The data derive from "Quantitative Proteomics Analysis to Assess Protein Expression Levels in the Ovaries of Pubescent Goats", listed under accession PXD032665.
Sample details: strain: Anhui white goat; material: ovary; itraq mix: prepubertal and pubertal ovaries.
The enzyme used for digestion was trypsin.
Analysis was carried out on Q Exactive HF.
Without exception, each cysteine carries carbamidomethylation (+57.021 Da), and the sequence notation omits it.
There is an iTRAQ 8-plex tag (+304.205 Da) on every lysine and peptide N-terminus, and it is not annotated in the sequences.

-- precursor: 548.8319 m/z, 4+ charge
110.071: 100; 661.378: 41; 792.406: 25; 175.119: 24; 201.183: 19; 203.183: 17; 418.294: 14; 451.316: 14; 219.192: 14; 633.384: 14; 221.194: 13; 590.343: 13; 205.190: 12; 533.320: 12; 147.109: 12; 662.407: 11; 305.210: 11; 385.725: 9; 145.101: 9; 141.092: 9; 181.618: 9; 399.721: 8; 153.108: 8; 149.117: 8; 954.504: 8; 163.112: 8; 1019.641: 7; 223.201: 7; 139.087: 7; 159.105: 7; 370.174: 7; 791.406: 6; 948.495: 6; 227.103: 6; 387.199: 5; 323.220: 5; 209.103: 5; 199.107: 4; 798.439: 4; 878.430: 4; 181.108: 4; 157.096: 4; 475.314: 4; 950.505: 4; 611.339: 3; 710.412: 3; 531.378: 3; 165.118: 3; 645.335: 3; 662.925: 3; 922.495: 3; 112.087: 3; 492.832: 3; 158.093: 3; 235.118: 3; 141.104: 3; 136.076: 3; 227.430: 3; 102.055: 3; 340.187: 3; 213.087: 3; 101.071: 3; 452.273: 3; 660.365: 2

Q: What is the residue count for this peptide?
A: 12 residues in total.

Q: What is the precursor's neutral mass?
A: With 1.00728 as the proton mass, (m/z − 1.00728) × 4 = 2191.298 Da.

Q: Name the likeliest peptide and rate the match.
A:
#1 LDGAHAPELTKK (0.99)

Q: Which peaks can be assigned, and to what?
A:
mz,ion
102.055,immonium E
110.071,immonium H
305.210,intact tag
340.187,internal PEL
399.721,b5^2+
418.294,b1
451.316,y1
492.832,y3^2+
533.320,b2
590.343,b3
633.384,a4
661.378,b4
798.439,b5

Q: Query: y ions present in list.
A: y1 and y3.

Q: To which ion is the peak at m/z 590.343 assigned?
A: Identity of m/z 590.343: b3 - the first 3 residues (LDG), charge 1+.

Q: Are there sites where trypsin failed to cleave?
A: n = 1; after K11.